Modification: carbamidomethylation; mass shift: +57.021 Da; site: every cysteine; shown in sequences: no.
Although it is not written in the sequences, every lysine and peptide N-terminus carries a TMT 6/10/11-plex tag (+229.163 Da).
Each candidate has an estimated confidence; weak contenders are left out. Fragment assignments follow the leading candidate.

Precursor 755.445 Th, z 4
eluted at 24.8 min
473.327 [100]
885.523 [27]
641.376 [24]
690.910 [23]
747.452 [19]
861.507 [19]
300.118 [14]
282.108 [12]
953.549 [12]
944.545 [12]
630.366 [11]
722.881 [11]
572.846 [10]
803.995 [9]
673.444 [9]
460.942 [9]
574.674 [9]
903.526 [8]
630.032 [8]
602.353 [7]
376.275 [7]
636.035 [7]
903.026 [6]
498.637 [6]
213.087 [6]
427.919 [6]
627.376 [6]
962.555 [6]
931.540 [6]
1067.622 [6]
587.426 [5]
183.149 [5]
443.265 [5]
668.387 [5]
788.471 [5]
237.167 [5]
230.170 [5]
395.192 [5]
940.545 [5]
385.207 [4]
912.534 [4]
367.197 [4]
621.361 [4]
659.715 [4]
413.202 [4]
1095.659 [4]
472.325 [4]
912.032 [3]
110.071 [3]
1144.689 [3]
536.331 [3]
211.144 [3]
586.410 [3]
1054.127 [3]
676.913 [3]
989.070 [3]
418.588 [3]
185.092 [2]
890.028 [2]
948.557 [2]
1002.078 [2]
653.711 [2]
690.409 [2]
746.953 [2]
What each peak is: y2 at 473.327, y6 at 885.523, b7^2+ at 641.376, b8^2+ at 690.910, b9^2+ at 747.452, b11^2+ at 861.507, PDS internal at 300.118, PDS-H2O internal at 282.108, b13-H2O^2+ at 953.549, b6^2+ at 572.846, b10^2+ at 803.995, y4 at 673.444, b8^3+ at 460.942, b11^3+ at 574.674, b12-NH3^2+ at 903.526, y1 at 376.275, b12-H2O^2+ at 903.026, b9^3+ at 498.637, PD internal at 213.087, b7^3+ at 427.919, b13^2+ at 962.555, b15^2+ at 1067.622, b1 at 587.426, PL-CO internal at 183.149, y6^2+ at 443.265, y16^3+ at 668.387, y5 at 788.471, y2^2+ at 237.167, whole tag at 230.170, b12^2+ M+1 at 912.534, LPDS internal at 413.202, y8 at 1095.659, b12^2+ at 912.032, imm. H at 110.071, b6 at 1144.689, b10^3+ at 536.331, PL internal at 211.144, y3 at 586.410, PD-CO internal at 185.092, y16^2+ at 1002.078
Peptide candidates:
1. KPAFNQHVLLDTTPLPDSIPK [secure]
Molecular formula: C131[13C]12H231N30[15N]3O37 | Matched intensity: 78% | Cleavages seen: 16 of 20 | Protein: NADH-ubiquinone oxidoreductase (CTHT_0010950, G0S0R3) | Location: 5-25 | Taxon: Chaetomium thermophilum | Order not fixed by the main ion series: P2-N5, P14-L15

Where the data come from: Organism of origin: Thermochaetoides thermophila. Cleavage enzyme: trypsin. Recorded with HCD fragmentation (instrument: Q Exactive Plus).